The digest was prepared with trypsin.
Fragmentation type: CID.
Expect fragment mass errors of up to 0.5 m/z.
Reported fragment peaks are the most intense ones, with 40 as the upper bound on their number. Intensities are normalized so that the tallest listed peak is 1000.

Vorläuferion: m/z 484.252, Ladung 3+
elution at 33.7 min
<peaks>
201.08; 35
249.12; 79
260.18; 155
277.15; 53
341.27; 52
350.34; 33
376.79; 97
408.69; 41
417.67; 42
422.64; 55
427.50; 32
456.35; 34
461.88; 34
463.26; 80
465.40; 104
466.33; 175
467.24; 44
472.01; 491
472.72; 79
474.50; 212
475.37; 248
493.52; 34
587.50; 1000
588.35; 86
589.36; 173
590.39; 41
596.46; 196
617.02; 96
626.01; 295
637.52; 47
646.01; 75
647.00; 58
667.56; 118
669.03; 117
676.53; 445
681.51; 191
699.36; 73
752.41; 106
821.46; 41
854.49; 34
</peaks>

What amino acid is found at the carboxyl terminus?
That is lysine (K).

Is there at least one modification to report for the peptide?
Nope.

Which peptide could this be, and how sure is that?
VTKPDGTYDVDLK
Assignment confidence: 99%

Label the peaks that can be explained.
201.08  b(2)
260.18  y(2)
341.27  b(7)-H2O²⁺
350.34  b(7)²⁺
376.79  y(6)²⁺
427.50  y(7)²⁺
474.50  y(4)
587.50  b(11)-H2O²⁺
589.36  y(5)
590.39  y(5) isotope
596.46  b(11)²⁺
617.02  y(11)-H2O²⁺
626.01  y(11)²⁺
667.56  y(12)-H2O²⁺
676.53  y(12)²⁺
699.36  b(7)
752.41  y(6)

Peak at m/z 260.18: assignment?
Ion: y(2). m/z: 260.18. Corresponds to the last 2 residues (LK), charge 1+.

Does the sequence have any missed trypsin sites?
None.